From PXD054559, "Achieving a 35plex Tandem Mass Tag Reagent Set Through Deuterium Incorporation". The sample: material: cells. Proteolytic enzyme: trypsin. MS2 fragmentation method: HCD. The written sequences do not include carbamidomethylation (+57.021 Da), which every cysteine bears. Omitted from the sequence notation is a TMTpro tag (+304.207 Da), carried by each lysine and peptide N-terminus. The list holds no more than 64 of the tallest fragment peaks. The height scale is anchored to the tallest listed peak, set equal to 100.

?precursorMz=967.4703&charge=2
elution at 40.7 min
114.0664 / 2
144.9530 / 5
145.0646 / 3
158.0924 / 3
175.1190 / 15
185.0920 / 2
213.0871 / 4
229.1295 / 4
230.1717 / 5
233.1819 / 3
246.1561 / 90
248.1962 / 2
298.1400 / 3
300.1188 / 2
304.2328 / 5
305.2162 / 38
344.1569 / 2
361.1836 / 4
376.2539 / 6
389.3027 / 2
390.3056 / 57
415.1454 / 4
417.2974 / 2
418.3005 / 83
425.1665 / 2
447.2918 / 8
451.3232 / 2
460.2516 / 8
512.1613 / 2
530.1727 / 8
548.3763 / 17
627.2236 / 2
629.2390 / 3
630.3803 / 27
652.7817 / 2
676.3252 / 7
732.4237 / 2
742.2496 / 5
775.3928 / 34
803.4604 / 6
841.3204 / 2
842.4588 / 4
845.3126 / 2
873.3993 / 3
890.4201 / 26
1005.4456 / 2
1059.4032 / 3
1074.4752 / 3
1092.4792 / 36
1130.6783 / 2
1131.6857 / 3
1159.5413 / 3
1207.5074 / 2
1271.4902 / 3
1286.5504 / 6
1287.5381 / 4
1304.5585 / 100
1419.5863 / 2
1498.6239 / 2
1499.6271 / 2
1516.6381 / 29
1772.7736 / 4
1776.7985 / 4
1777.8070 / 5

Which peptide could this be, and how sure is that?
IPDPDSDDVSEVDAR [0.99]

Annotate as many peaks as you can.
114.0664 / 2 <?>
144.9530 / 5 <?>
145.0646 / 3 <?>
158.0924 / 3 <y1-NH3>
175.1190 / 15 <y1>
185.0920 / 2 <internal PD-CO>
213.0871 / 4 <internal PD>
229.1295 / 4 <y2-NH3>
230.1717 / 5 <?>
233.1819 / 3 <?>
246.1561 / 90 <y2>
248.1962 / 2 <?>
298.1400 / 3 <?>
300.1188 / 2 <internal PDS>
304.2328 / 5 <?>
305.2162 / 38 <tag ion>
344.1569 / 2 <y3-NH3>
361.1836 / 4 <y3>
376.2539 / 6 <?>
389.3027 / 2 <?>
390.3056 / 57 <a1>
415.1454 / 4 <internal DPDS>
417.2974 / 2 <?>
418.3005 / 83 <b1>
425.1665 / 2 <internal PDPD>
447.2918 / 8 <?>
451.3232 / 2 <?>
460.2516 / 8 <y4>
512.1613 / 2 <?>
530.1727 / 8 <internal PDSDD>
548.3763 / 17 <?>
627.2236 / 2 <internal PDPDSD>
629.2390 / 3 <internal PDSDDV>
630.3803 / 27 <b3>
652.7817 / 2 <y12++>
676.3252 / 7 <y6>
732.4237 / 2 <?>
742.2496 / 5 <?>
775.3928 / 34 <y7>
803.4604 / 6 <?>
841.3204 / 2 <?>
842.4588 / 4 <b5>
845.3126 / 2 <?>
873.3993 / 3 <y8-NH3>
890.4201 / 26 <y8>
1005.4456 / 2 <y9>
1059.4032 / 3 <?>
1074.4752 / 3 <y10-H2O>
1092.4792 / 36 <y10>
1130.6783 / 2 <?>
1131.6857 / 3 <?>
1159.5413 / 3 <b8>
1207.5074 / 2 <y11>
1271.4902 / 3 <?>
1286.5504 / 6 <y12-H2O>
1287.5381 / 4 <y12-NH3>
1304.5585 / 100 <y12>
1419.5863 / 2 <y13>
1498.6239 / 2 <y14-H2O>
1499.6271 / 2 <y14-H2O isotope>
1516.6381 / 29 <y14>
1772.7736 / 4 <?>
1776.7985 / 4 <?>
1777.8070 / 5 <?>